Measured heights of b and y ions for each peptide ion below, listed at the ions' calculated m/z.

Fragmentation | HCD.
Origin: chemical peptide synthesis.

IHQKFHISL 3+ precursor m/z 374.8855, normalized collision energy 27
110.071   52 [imm. H],
132.102   63 [y1],
219.134   53 [y2],
251.150   87 [b2],
332.218   3 [y3],
379.209   19 [b3],
396.219   100 [b6++],
452.761   19 [b7++],
469.277   3 [y4],
496.277   32 [b8++],
505.283   46 [y8++],
616.345   4 [y5],
654.372   17 [b5],
744.440   5 [y6],
791.431   11 [b6],
872.499   5 [y7]

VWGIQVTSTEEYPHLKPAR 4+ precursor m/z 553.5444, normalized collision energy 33
175.119   18 [y1],
286.155   44 [b2],
343.176   25 [b3],
343.209   46 [y3],
361.227   21 [y6++],
409.753   66 [y7++],
447.570   4 [y11+++],
456.261   25 [b4],
471.304   40 [y4],
491.285   30 [y8++],
555.806   37 [y9++],
584.388   17 [y5],
620.328   67 [y10++],
670.852   67 [y11++],
683.388   23 [b6],
714.367   100 [y12++],
721.447   17 [y6],
764.891   55 [y13++],
814.426   16 [y14++],
818.500   94 [y7],
878.455   5 [y15++],
981.563   13 [y8],
1110.605   9 [y9],
1239.648   7 [y10]

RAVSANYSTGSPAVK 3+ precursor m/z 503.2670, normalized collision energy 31
147.113   8 [y1],
159.113   1 [y3++],
207.639   1 [y4++],
228.146   1 [b2],
243.145   1 [b5++],
246.181   4 [y2],
251.155   1 [y5++],
300.167   2 [b6++],
317.218   1 [y3],
327.214   6 [b3],
330.190   2 [y7++],
381.698   4 [b7++],
414.271   16 [y4],
425.214   2 [b8++],
485.283   23 [b5],
501.303   5 [y5],
558.325   28 [y6],
596.291   1 [b12++],
599.326   100 [b6],
631.810   1 [b13++],
659.372   35 [y7],
676.346   1 [y14++],
681.344   1 [b14++],
746.404   25 [y8],
762.389   13 [b7],
849.421   3 [b8],
909.468   3 [y9]

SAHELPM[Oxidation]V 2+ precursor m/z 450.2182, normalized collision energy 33
118.086   15 [y1],
159.076   4 [b2],
265.122   12 [y2],
269.635   3 [b5++],
296.135   21 [b3],
318.161   60 [b6++],
362.174   22 [y3],
391.679   4 [b7++],
425.178   56 [b4],
538.262   100 [b5],
635.315   14 [b6],
782.350   8 [b7]

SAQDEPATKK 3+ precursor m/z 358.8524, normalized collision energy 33
147.113   42 [y1],
159.076   46 [b2],
272.676   42 [y5++],
275.208   32 [y2],
287.135   3 [b3],
376.255   39 [y3],
402.162   6 [b4],
447.293   42 [y4],
544.345   100 [y5],
673.388   6 [y6],
788.415   17 [y7]

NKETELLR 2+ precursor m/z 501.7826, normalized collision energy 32
175.119   11 [y1],
243.145   12 [b2],
288.203   3 [y2],
372.188   11 [b3],
401.287   9 [y3],
444.761   24 [y7++],
473.235   2 [b4],
530.330   8 [y4],
602.278   1 [b5],
631.377   64 [y5],
715.362   1 [b6],
760.420   100 [y6],
828.446   1 [b7],
888.515   5 [y7]

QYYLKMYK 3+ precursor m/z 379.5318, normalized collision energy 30
147.113   67 [y1],
285.159   11 [y4++],
292.129   3 [b2],
310.176   82 [y2],
341.701   29 [y5++],
423.233   30 [y6++],
441.217   100 [y3],
455.193   3 [b3],
504.765   6 [y7++],
569.312   77 [y4],
682.396   44 [y5],
845.459   11 [y6]

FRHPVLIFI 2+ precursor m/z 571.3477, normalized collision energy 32
132.102   36 [y1],
279.170   51 [y2],
319.182   47 [b5++],
375.724   100 [b6++],
432.266   37 [b7++],
441.236   20 [b3],
637.357   31 [b5],
750.441   96 [b6],
863.525   70 [b7],
1010.593   24 [b8]

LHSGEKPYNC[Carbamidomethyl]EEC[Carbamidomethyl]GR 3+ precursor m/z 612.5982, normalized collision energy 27
175.119   1 [y1],
232.140   1 [y2],
251.150   33 [b2],
338.182   3 [b3],
392.171   2 [y3],
405.647   1 [y6++],
456.732   1 [b8++],
462.669   1 [y7++],
513.754   1 [b9++],
521.214   2 [y4],
524.246   1 [b5],
592.727   5 [y9++],
593.769   1 [b10++],
650.256   3 [y5],
652.341   1 [b6],
656.774   5 [y10++],
658.290   1 [b11++],
721.295   1 [y11++],
722.812   1 [b12++],
749.806   12 [y12++],
793.322   100 [y13++],
810.287   4 [y6],
861.852   3 [y14++],
912.457   1 [b8],
924.330   4 [y7],
1087.393   1 [y8],
1184.446   12 [y9]

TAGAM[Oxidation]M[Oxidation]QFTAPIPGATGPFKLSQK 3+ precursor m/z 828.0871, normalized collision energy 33
147.113   6 [y1],
173.092   8 [b2],
230.114   6 [b3],
275.171   2 [y2],
301.151   5 [b4],
362.203   9 [y3],
424.255   3 [y7++],
448.186   3 [b5],
452.766   3 [y8++],
475.287   8 [y4],
503.290   4 [y9++],
538.809   5 [y10++],
567.319   7 [y11++],
603.382   6 [y5],
615.846   100 [y12++],
720.914   5 [y14++],
723.280   7 [b7],
750.451   2 [y6],
847.504   11 [y7],
870.348   6 [b8],
880.491   2 [y17++],
904.525   16 [y8],
971.396   3 [b9],
1005.573   10 [y9],
1042.433   14 [b10],
1076.610   4 [y10],
1133.631   10 [y11],
1230.684   57 [y12],
1252.570   2 [b12],
1343.768   2 [y13],
1440.821   6 [y14]

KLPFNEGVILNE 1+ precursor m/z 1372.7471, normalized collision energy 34
242.186   9 [b2],
262.103   11 [y2],
339.239   5 [b3],
375.187   9 [y3],
486.307   6 [b4],
600.350   13 [b5],
729.393   67 [b6],
786.414   21 [b7],
885.483   100 [b8],
887.447   5 [y8],
998.567   91 [b9],
1111.651   48 [b10],
1131.568   48 [y10],
1225.694   21 [b11]

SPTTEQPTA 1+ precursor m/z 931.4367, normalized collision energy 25
185.092   2 [b2],
191.103   3 [y2],
286.140   1 [b3],
288.155   13 [y3],
387.187   5 [b4],
416.214   13 [y4],
516.230   17 [b5],
545.257   1 [y5],
644.289   100 [b6],
646.304   2 [y6],
741.341   5 [b7],
842.389   7 [b8]